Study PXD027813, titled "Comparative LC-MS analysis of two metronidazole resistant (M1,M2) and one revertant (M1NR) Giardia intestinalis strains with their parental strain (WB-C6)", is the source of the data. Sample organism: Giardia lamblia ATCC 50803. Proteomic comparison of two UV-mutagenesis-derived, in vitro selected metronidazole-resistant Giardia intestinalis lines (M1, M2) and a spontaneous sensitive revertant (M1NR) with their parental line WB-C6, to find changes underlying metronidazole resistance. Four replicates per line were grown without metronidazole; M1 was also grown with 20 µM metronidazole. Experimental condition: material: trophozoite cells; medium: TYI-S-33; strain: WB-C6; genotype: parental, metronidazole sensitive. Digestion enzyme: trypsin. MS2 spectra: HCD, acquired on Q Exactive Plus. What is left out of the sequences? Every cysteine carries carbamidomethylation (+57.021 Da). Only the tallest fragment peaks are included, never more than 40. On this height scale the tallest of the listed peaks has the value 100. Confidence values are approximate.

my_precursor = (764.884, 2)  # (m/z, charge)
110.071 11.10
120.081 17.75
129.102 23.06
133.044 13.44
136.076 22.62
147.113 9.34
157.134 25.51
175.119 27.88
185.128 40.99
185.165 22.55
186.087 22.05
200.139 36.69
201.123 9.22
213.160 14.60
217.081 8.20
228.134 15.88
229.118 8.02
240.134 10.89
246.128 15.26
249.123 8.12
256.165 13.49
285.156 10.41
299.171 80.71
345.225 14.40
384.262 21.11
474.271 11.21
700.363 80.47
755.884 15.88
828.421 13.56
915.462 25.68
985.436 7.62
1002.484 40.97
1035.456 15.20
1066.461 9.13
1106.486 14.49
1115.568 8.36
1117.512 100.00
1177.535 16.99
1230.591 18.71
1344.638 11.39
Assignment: IANIDSSQPEEGLR
Conf.: confident, 99%
Mods: none | Molecular formula: C63H105N19O25 | Theoretical neutral mass: 1527.7529 Da | Explained intensity: 64% | Bonds covered: 9 of 13 | Species: Giardia intestinalis | Measured neutral mass: 1527.753 Da | Order taken from the database: I1-A2, P9-E10, G12-L13
Ions assigned:
mz,ion
157.13,a2
175.12,y1
185.13,b2
186.09,AN internal
200.14,NI-28 internal
201.12,ID-28 internal
228.13,NI internal
229.12,ID internal
299.17,b3
345.23,y3
474.27,y4
700.36,y6
755.88,precursor-18^2+
828.42,y7
1002.48,y9
1117.51,y10
1230.59,y11
1344.64,y12